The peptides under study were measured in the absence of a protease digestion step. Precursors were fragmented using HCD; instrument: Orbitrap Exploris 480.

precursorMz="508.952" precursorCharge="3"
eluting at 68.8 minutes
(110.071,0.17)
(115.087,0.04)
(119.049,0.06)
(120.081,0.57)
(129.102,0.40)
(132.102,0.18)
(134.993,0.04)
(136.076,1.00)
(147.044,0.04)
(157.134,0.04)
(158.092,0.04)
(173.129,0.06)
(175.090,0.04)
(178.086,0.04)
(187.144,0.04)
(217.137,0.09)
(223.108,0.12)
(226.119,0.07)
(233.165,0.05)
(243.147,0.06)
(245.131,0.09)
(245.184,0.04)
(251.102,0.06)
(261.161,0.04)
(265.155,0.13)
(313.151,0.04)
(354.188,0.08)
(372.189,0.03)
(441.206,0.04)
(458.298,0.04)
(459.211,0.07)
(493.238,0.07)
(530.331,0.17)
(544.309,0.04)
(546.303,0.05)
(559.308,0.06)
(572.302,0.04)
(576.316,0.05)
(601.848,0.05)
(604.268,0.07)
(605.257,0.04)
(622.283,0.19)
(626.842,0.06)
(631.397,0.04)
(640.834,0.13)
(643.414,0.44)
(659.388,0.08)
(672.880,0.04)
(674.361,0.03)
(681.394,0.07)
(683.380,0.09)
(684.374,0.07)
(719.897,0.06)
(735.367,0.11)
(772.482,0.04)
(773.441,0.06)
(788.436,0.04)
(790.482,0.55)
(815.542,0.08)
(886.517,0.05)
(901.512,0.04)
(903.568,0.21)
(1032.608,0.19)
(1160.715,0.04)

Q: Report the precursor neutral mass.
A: Taking the proton mass 1.00728 off the m/z and then multiplying by 3 gives 1523.834 Da.

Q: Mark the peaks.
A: [(136.08, "Imm-Y"), (120.08, "Imm-F"), (790.48, "y6"), (643.41, "y5"), (903.57, "y7"), (622.28, "b5"), (1032.61, "y8"), (132.10, "y1"), (530.33, "y4"), (640.83, "b10 2+"), (223.11, "a2"), (735.37, "b6"), (604.27, "b5-H2O"), (681.39, "y11 2+"), (493.24, "b4"), (251.10, "b2"), (243.15, "int(NK)"), (546.30, "int(FLRE)"), (576.32, "b9 2+"), (233.17, "int(IF-CO)"), (605.26, "b5-NH3"), (261.16, "int(IF)"), (672.88, "y11-NH3 2+"), (245.18, "y2"), (1160.72, "y9"), (372.19, "int(NKE)")]

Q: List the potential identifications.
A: YSNKEIFLRELI
Confidence in the match: very high

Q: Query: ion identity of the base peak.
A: The peak at m/z 136.076 is Imm-Y: the immonium ion of tyrosine.

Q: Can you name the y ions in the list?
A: y1, y2, y4, y5, y6, y7, y8, y9 and y11.

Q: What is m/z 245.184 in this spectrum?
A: m/z 245.184 = y2; the last 2 residues (LI), charge 1+.

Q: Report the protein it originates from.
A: Heat shock protein HSP 90-alpha A2 (HSP90AA2P, Q14568, Homo sapiens), residues 38 to 49; the same sequence is also encoded elsewhere (other genes: 3).